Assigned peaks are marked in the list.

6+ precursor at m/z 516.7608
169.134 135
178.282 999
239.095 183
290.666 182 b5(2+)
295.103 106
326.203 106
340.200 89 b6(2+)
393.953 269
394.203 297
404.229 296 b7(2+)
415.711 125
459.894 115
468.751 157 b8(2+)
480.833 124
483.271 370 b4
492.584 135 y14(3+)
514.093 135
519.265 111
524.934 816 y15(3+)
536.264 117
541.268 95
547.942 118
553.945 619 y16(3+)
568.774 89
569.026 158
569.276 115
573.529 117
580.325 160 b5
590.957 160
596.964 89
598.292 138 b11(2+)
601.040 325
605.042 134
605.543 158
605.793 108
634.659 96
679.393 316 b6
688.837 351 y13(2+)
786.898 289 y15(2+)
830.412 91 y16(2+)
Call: VHVFPVQEDGSLQSPVSEAAHTGKGPHER (0.90)
Chemical formula: C134H207N41O44 | Share of listed intensity explained: 47% | Backbone bonds with an ion: 10 of 28 | Protein match: 6-phosphogluconolactonase (pgl, O34499) | Position in protein: 114-142 | Measured neutral mass: 3094.521 Da | Order taken from the database: V1-F4, D9-S11, L12-Q13, S17-R29

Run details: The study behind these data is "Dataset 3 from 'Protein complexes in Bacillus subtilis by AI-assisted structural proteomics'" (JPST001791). The sample was taken from Bacillus subtilis subsp. subtilis str. 168. Sample details: strain: 168; material: cells, soluble proteome; treatment: in-cell crosslinking with DSSO; extract: crosslinked peptides enriched by cation exchange and size exclusion chromatography. enzyme=trypsin. Recorded on Orbitrap Fusion Lumos.